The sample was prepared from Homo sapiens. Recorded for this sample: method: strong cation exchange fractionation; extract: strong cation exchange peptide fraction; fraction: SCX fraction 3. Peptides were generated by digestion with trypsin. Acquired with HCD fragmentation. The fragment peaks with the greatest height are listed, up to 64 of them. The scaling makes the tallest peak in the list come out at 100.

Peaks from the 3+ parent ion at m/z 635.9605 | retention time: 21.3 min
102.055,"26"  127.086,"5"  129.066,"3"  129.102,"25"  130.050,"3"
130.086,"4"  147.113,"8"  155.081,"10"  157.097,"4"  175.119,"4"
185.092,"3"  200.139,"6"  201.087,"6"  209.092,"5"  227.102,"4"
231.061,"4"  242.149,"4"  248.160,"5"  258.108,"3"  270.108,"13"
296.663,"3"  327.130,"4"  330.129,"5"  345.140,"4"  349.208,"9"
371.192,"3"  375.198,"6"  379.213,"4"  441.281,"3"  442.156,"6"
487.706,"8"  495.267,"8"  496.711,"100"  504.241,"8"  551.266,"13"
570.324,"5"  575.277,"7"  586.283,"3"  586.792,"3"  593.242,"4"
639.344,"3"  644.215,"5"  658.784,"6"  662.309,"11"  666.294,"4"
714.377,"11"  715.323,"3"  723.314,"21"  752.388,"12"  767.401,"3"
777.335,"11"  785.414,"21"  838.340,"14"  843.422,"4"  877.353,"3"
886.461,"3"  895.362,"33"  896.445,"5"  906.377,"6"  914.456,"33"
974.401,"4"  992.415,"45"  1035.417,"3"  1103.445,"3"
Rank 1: AKAGLESGAEPGDGDSDTTK (prob. 0.99)
Modifications: none
Molecular formula: C76H124N22O35
Explained intensity: 79%
From protein: H/ACA ribonucleoprotein complex subunit DKC1 (DKC1, O60832)
Position in protein: 479-498
Protein's organism: Homo sapiens
Measured neutral mass: 1904.860 Da
Stretches of unproven order: A1-K2, A3-L5, S7-G8, S16-D17
Peak identities:
y1 +K: 147.113
y2 +T: 248.160
y3 +T: 349.208
y5 +SD: 551.266
y6 +D: 666.294
y7 +G: 723.314
y8 +D: 838.340
y9 +G: 895.362
y10 +P: 992.415
y10^2+: 496.711
b2 +AK: 200.139
b5 +AGL: 441.281
b6 +E: 570.324
b8 +SG: 714.377
b9 +A: 785.414
b10 +E: 914.456
y1-H2O: 129.102
y1-NH3: 130.086
y9-H2O: 877.353
y10-H2O: 974.401
y10-H2O^2+: 487.706
y11-H2O: 1103.445
b3-H2O^2+: 127.086
b7-H2O: 639.344
b9-H2O: 767.401
b10-H2O: 896.445
a10: 886.461
internal-AG: 129.066
internal-PG: 155.081
internal-AE: 201.087
internal-EP-H2O: 209.092
internal-EP: 227.102
internal-AGL: 242.149
internal-GAE: 258.108
internal-PGD: 270.108
internal-PGDG: 327.130
internal-ESGA: 345.140
internal-AGLE: 371.192
internal-PGDGD: 442.156
imm. E: 102.055